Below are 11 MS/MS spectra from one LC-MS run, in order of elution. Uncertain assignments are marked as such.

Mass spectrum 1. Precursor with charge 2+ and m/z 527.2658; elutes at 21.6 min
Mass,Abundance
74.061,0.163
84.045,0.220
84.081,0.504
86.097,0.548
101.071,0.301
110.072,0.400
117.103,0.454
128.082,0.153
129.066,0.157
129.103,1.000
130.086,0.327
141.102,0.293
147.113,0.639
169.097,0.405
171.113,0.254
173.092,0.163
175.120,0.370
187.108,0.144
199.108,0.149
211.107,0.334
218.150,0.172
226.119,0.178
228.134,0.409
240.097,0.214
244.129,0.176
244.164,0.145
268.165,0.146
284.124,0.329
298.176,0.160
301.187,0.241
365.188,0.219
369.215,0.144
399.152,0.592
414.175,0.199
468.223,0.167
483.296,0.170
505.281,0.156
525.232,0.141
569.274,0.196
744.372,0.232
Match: VQQQGFM(ox)AK isolated at M+1
Probability correct: 99%
Matched intensity: 42%; Protein: Long-chain-fatty-acid--CoA ligase (acs-5, Q9XWD1); Residues the ladder does not order: V1-Q2, G5-F6
Fragment ions: 84.045 is Q-NH3 immonium, 84.081 is K-NH3 immonium, 101.071 is Q immonium, 129.103 is y1-H2O, 130.086 is y1-NH3, 147.113 is y1, 211.107 is b2-NH3, 218.150 is y2, 228.134 is b2, 301.187 is y3-CH4SO, 365.188 is y3, 505.281 is y5-CH4SO, 569.274 is y5

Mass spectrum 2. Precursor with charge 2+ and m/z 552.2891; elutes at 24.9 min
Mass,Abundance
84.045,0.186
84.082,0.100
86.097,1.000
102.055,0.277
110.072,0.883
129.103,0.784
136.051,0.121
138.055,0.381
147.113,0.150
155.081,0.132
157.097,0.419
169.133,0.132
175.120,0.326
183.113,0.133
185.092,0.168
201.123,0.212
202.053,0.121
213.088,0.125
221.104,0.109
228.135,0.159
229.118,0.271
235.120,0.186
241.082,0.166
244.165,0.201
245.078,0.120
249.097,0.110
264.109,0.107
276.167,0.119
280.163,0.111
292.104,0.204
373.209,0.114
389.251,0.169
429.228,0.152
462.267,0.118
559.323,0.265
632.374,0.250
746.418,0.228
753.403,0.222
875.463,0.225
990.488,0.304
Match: IDENGK(cm)ITR
Probability correct: 75%
Fragment ions: 84.045 is E-H2O immonium, 86.097 is L/I immonium, 102.055 is E immonium, 175.120 is y1, 201.123 is a2, 229.118 is b2, 276.167 is y2, 389.251 is y3, 429.228 is y7-H2O++, 632.374 is y5, 746.418 is y6, 875.463 is y7, 990.488 is y8

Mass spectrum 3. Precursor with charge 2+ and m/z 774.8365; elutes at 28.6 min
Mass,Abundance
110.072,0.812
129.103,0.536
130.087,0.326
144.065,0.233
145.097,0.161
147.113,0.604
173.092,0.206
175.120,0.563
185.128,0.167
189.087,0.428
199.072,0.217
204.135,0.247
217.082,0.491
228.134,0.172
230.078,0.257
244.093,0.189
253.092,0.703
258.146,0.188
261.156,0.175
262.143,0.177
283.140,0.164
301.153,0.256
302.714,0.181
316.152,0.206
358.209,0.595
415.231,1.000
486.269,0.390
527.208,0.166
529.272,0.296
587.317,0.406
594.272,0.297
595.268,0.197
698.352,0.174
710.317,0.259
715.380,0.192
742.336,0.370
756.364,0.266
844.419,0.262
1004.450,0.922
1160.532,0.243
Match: DTN(deam)GGVC(cam)EQTAGPGGK
Probability correct: 90%
Matched intensity: 61%; Protein: Acyl-CoA dehydrogenase family member 9, mitochondrial (acdh-13, H2KYN3); Residues the ladder does not order: D1-T2, N3-G4, G5-V6
Fragment ions: 129.103 is y1-H2O, 130.087 is y1-NH3, 145.097 is int TA-CO, 147.113 is y1, 173.092 is int TA, 189.087 is a2, 199.072 is b2-H2O, 204.135 is y2, 217.082 is b2, 230.078 is int N(deam)GG, 261.156 is y3, 283.140 is int AGPG, 301.153 is int QTA, 358.209 is y4, 415.231 is y5, 486.269 is y6, 527.208 is b6-H2O, 587.317 is y7, 698.352 is y8-NH3, 715.380 is y8, 844.419 is y9, 1004.450 is y10, 1160.532 is y12

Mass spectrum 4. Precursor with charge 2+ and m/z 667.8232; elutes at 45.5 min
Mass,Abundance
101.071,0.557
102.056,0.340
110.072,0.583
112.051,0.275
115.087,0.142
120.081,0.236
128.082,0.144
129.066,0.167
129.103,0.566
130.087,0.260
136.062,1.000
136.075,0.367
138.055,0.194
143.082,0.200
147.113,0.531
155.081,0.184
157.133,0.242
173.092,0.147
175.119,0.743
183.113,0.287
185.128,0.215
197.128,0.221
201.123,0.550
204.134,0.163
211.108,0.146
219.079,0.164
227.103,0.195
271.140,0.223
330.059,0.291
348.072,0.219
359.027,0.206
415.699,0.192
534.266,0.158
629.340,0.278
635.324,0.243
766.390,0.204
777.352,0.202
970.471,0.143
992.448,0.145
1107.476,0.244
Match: none found

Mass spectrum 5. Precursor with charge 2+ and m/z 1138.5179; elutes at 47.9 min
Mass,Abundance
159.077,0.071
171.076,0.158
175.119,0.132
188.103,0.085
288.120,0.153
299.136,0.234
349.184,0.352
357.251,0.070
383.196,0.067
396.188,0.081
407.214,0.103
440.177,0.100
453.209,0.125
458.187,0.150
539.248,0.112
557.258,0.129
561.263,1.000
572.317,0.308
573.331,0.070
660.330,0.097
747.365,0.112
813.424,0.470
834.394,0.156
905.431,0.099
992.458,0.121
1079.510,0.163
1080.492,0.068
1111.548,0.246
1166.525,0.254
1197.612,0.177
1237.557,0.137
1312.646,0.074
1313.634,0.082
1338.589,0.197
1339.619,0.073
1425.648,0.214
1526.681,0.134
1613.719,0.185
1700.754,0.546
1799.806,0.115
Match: SAESTVSSTSTASSSASSVPDSSR isolated at M+1
Probability correct: 99%
Matched intensity: 63%; Protein: DFDF domain-containing protein (edc-3, Q21740); Residues the ladder does not order: S1-A2, S4-T5, P20-D21
Fragment ions: 159.077 is b2, 175.119 is y1, 288.120 is b3, 349.184 is y3, 458.187 is b5-H2O, 557.258 is b6-H2O, 561.263 is y5, 660.330 is y6, 747.365 is y7, 834.394 is y8, 905.431 is y9, 992.458 is y10, 1079.510 is y11, 1166.525 is y12, 1237.557 is y13, 1338.589 is y14, 1425.648 is y15, 1526.681 is y16, 1613.719 is y17, 1700.754 is y18, 1799.806 is y19

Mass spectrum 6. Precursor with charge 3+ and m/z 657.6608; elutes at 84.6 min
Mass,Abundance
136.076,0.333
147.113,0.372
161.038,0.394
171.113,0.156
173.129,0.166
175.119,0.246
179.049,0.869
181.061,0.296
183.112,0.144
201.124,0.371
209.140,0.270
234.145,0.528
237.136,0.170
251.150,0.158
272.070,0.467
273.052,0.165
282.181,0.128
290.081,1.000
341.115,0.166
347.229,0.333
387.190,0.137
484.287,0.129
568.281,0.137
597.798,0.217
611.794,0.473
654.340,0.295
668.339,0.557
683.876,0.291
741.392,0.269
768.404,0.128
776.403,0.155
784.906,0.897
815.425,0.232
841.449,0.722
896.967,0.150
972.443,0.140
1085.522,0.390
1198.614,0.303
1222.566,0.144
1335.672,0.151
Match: C(cam)Q(deam)LSDQQVREELHISK
Probability correct: 99%
Matched intensity: 49%; Protein: MICOS complex subunit MIC60-1 (immt-1, Q22505); Residues the ladder does not order: C1-Q2, Q6-L12
Fragment ions: 147.113 is y1, 173.129 is int LS-CO, 183.112 is int LS-H2O, 201.124 is int LS, 234.145 is y2, 251.150 is int LH, 272.070 is b2-H2O, 273.052 is b2-NH3, 290.081 is b2, 347.229 is y3, 484.287 is y4, 683.876 is y11++, 741.392 is y12++, 784.906 is y13++, 841.449 is y14++, 896.967 is y15-H2O++

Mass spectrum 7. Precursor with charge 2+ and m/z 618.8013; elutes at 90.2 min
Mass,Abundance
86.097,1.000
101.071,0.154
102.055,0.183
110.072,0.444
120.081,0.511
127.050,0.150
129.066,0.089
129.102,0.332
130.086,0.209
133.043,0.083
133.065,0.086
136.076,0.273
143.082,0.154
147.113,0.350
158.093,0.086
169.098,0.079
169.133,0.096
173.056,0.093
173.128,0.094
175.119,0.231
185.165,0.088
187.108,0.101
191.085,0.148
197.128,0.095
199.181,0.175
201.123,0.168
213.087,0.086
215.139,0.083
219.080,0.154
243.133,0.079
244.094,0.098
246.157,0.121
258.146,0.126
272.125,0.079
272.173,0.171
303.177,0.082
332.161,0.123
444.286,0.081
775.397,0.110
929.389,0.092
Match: SMLETLEEQR isolated at M+1
Probability correct: 60%
Fragment ions: 86.097 is L/I immonium, 101.071 is Q immonium, 102.055 is E immonium, 158.093 is y1-NH3, 175.119 is y1, 191.085 is a2, 219.080 is b2, 303.177 is y2, 332.161 is b3, 775.397 is y6

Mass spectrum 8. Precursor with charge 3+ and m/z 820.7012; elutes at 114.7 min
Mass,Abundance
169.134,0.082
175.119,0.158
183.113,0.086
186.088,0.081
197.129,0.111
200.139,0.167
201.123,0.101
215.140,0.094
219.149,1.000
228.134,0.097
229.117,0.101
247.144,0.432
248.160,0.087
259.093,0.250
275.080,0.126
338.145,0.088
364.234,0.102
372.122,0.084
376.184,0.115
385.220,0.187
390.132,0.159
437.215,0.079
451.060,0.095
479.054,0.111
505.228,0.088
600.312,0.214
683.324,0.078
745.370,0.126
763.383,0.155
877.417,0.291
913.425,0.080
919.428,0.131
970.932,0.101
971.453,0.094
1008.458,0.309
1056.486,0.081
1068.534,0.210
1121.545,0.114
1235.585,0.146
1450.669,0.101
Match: FVEEMVNC(cam)SQNLMNYSQHTK isolated at M+1
Probability correct: 99%
Matched intensity: 71%; Protein: J domain-containing protein (dnj-29, Q9U1V9); Residues the ladder does not order: F1-V2, M5-C8, S9-Q10, S16-Q17, T19-K20
Fragment ions: 200.139 is int NL-CO, 201.123 is int VE-CO, 219.149 is a2, 228.134 is int NL, 229.117 is int VE, 247.144 is b2, 248.160 is y2, 259.093 is int EE, 275.080 is int NC(cam), 372.122 is int EEM-H2O, 376.184 is b3, 385.220 is y3, 390.132 is int EEM, 505.228 is b4, 600.312 is y5, 745.370 is y6-H2O, 763.383 is y6, 877.417 is y7, 1008.458 is y8, 1121.545 is y9, 1235.585 is y10, 1450.669 is y12

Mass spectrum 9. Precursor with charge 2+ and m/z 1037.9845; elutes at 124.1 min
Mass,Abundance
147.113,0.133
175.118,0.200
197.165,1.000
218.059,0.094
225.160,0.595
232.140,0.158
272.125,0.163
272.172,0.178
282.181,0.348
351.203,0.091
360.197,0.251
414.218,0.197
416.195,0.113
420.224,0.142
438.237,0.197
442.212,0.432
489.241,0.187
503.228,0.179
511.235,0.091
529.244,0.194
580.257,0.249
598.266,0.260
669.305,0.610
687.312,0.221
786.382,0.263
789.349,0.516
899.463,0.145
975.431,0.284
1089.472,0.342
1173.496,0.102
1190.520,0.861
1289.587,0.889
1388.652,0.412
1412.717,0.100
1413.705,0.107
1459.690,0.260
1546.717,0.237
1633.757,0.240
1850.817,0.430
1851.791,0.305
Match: (+26)-VVGC(cam)SSAVVTNWGNEEQGR
Probability correct: 85%
Matched intensity: 82%; Protein: Small ribosomal subunit protein eS12 (rps-12, P49196); Residues the ladder does not order: V1-V2, G13-E15
Fragment ions: 175.118 is y1, 197.165 is a2, 218.059 is int GC(cam), 225.160 is b2, 232.140 is y2, 282.181 is b3, 360.197 is y3, 414.218 is a4, 442.212 is b4, 489.241 is y4, 511.235 is b5-H2O, 529.244 is b5, 598.266 is b6-H2O, 669.305 is b7-H2O, 687.312 is b7, 786.382 is b8, 789.349 is y7, 975.431 is y8, 1089.472 is y9, 1173.496 is y10-NH3, 1190.520 is y10, 1289.587 is y11, 1388.652 is y12, 1459.690 is y13, 1546.717 is y14, 1633.757 is y15, 1850.817 is y17

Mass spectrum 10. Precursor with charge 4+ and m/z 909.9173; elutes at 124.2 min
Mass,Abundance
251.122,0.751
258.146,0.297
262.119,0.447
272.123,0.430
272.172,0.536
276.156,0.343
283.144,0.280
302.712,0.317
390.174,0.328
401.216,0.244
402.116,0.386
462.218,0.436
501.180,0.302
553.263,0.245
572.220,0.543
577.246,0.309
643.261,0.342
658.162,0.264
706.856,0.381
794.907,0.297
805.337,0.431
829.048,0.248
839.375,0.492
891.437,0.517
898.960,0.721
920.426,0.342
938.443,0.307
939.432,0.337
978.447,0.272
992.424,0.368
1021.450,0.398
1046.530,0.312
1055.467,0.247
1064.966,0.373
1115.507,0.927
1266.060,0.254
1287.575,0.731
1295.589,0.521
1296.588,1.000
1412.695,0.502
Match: NFGAIM(ox)NNNLSTITSSDNTSIHPHFTPMDADEK isolated at M+1
Probability correct: 90%
Matched intensity: 36%; Protein: Sas10 C-terminal domain-containing protein (CELE_T01B7.5, Q22046); Residues the ladder does not order: N1-F2, G3-A4, I5-N9, S11-I13, S16-D17, N18-H22, P23-T26, P27-M28, A30-D31, E32-K33
Fragment ions: 258.146 is y2-H2O, 262.119 is b2, 276.156 is y2, 390.174 is b4, 462.218 is y4, 577.246 is y5, 805.337 is y7, 920.426 is y16++, 992.424 is b9, 1021.450 is y18++, 1064.966 is y19++, 1115.507 is y20++, 1266.060 is y23++, 1287.575 is y11

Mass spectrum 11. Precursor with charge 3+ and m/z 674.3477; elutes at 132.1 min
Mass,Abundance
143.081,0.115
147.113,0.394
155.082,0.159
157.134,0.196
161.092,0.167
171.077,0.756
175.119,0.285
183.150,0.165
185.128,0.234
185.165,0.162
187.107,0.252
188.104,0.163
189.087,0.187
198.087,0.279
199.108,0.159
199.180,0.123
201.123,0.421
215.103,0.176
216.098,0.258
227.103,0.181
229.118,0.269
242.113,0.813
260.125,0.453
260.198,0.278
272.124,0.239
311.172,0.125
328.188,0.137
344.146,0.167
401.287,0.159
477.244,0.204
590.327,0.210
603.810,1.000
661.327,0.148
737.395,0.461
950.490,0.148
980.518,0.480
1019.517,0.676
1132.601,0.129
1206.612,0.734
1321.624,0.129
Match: TSALVDLDPEGK(cm)FINSTR
Probability correct: 75%
Fragment ions: 157.134 is int AL-CO, 161.092 is a2, 171.077 is b2-H2O, 175.119 is y1, 185.128 is int AL, 187.107 is int VD-CO, 189.087 is b2, 199.108 is int PE-CO, 201.123 is int DL-CO, 215.103 is int VD, 227.103 is int PE, 229.118 is int DL, 242.113 is b3-H2O, 260.125 is b3, 328.188 is int LVD, 344.146 is int DLD, 477.244 is y4, 590.327 is y5, 603.810 is y10++, 661.327 is y11++, 737.395 is y6, 980.518 is y8, 1206.612 is y10

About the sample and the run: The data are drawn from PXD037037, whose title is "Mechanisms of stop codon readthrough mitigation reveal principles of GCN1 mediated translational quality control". The study covers Caenorhabditis elegans and Homo sapiens. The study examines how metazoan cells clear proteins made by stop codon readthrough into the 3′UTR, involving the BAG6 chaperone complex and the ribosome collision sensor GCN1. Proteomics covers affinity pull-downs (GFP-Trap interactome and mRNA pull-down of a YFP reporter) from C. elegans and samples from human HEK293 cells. Proteins were digested with trypsin. Run on Q Exactive HF, fragmented with HCD.